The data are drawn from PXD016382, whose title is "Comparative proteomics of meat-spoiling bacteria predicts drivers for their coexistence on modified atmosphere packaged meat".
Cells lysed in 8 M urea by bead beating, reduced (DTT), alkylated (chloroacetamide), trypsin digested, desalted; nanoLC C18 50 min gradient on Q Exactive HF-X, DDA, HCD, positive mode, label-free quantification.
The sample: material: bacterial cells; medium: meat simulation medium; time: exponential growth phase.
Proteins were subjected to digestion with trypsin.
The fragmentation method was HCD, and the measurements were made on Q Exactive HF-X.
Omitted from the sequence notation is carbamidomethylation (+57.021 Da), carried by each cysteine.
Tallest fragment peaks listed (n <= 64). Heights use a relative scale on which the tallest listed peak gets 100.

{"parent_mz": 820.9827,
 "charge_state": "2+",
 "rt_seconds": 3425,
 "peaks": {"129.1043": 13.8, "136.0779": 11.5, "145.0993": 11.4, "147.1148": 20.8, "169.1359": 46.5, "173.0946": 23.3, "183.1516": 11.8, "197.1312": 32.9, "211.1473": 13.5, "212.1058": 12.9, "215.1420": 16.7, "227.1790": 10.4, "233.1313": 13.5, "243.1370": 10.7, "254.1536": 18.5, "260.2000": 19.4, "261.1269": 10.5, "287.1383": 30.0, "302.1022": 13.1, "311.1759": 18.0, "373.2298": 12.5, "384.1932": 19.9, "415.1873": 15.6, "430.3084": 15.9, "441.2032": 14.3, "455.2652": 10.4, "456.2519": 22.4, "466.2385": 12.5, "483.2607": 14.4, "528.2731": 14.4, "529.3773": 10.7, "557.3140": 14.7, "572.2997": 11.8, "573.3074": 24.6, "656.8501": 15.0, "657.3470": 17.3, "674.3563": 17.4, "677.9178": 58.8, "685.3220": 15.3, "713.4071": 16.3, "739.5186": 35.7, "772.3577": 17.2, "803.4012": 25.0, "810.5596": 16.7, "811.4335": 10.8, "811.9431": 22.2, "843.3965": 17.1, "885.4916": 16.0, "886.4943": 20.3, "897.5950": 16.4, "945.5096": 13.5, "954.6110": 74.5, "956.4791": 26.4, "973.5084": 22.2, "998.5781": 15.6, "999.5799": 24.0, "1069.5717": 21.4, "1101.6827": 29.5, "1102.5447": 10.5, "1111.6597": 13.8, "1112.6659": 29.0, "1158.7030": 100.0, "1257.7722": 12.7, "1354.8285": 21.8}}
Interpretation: TANPVGFGSAPIVAVIK (near certain)
Precursor error: +12.9 ppm
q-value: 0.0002
Organism: Carnobacterium divergens
Measured neutral mass: 1639.951 Da
Order taken from the database: T1-A2, P11-I12, A14-V15
Annotated peaks: y_1+ = 147.1148; y_2+ = 260.2000; y_4+ = 430.3084; y_5+ = 529.3773; y_7+ = 739.5186; y_8+ = 810.5596; y_9+ = 897.5950; y_10+ = 954.6110; y_11+ = 1101.6827; y_12+ = 1158.7030; y_13+ = 1257.7722; y_14+ = 1354.8285; y_14++ = 677.9178; b_2+ = 173.0946; b_3+ = 287.1383; b_4+ = 384.1932; b_5+ = 483.2607; y_1-H2O+ = 129.1043; b_5-NH3+ = 466.2385; a_2+ = 145.0993; a_5+ = 455.2652; internal PVG = 254.1536; internal NPV = 311.1759